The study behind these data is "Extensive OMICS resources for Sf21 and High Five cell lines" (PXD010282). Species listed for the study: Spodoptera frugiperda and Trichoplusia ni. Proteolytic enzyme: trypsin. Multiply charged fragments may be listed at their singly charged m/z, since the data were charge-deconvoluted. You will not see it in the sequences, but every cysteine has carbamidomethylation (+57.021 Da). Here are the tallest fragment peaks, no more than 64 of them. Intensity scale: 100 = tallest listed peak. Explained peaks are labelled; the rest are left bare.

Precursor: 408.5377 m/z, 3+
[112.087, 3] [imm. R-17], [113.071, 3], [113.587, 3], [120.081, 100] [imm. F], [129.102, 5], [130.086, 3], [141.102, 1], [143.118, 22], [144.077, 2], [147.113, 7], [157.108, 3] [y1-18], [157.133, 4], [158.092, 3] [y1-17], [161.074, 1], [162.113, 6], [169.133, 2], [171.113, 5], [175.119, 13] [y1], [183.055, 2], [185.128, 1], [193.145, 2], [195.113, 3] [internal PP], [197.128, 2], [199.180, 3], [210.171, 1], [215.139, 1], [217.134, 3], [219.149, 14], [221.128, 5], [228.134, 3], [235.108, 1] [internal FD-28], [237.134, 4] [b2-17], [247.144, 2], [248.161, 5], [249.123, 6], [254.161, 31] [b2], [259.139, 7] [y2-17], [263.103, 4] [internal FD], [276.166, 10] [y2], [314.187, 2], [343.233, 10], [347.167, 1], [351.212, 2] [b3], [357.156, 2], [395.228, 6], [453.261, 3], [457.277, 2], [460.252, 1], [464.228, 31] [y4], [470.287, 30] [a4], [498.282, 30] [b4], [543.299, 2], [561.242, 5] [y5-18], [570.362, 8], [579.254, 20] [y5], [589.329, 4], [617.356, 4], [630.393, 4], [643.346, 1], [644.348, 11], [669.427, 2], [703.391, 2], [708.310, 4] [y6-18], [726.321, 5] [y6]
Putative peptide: RPPFFDGMTR (almost certain, 99%)
Mods: none; Molecular formula: C55H82N16O14S; Calculated monoisotopic mass: 1222.5917 Da; Precursor error: -0.4 ppm; Share of listed intensity explained: 63%; Bond coverage: 7 of 9; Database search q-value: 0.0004; Neutral mass: 1222.591 Da; Order taken from the database: R1-P2, G7-M8